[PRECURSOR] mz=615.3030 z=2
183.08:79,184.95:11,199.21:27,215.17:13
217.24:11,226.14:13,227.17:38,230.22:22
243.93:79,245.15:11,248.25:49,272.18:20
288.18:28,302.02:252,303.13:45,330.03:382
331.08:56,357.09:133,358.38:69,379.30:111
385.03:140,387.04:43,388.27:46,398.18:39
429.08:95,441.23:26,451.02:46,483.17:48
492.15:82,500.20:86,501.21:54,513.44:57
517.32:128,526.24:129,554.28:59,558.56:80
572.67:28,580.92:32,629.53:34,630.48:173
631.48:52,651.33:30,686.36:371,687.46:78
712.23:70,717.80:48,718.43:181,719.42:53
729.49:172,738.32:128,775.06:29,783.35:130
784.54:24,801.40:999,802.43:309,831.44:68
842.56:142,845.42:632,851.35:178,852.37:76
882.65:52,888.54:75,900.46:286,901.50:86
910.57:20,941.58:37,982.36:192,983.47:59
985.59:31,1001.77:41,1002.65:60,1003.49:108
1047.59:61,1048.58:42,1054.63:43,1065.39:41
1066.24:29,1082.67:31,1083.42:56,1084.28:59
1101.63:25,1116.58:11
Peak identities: b2 at 183.08; y2-H2O at 230.22; y2 at 248.25; a3 at 302.02; b3 at 330.03; y3 at 379.30; b4 at 429.08; y4 or b9^2 at 492.15; b5-H2O at 526.24; y6 at 686.36; y6 M+1 at 687.46; b7 at 738.32; y7-H2O at 783.35; y7-H2O M+1 at 784.54; y7 at 801.40; y7 M+1 at 802.43; b8 at 851.35; b8 M+1 at 852.37; y8 at 900.46; y8 M+1 at 901.50; b9 at 982.36; b9 M+1 at 983.47; y9 at 1047.59; y9 M+1 at 1048.58; b10-H2O at 1065.39; b10-H2O M+1 at 1066.24; b10 at 1083.42
Assignment: [Formyl]-GPFVDGHLMTK (prob. 0.90)
Calculated monoisotopic mass: 1228.5910 Da | Mass error: +0.3 ppm | Cleavages seen: 8 of 10 | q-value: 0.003 | From protein: Small ribosomal subunit protein uS19 (rpsS, P21476) | Position in protein: 8-18 | Species: Bacillus subtilis | Precursor neutral mass: 1228.591 Da

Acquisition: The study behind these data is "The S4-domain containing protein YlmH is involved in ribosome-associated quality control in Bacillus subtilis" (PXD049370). The sample originates from Bacillus subtilis subsp. subtilis str. 168. Recorded for this sample: strain: 168; material: cells; medium: LB; extract: anti-FLAG affinity pull-down, in-gel tryptic digest. Digestion protease: trypsin. Acquired on Q Exactive Plus. Fragment tolerance: 0.5 m/z.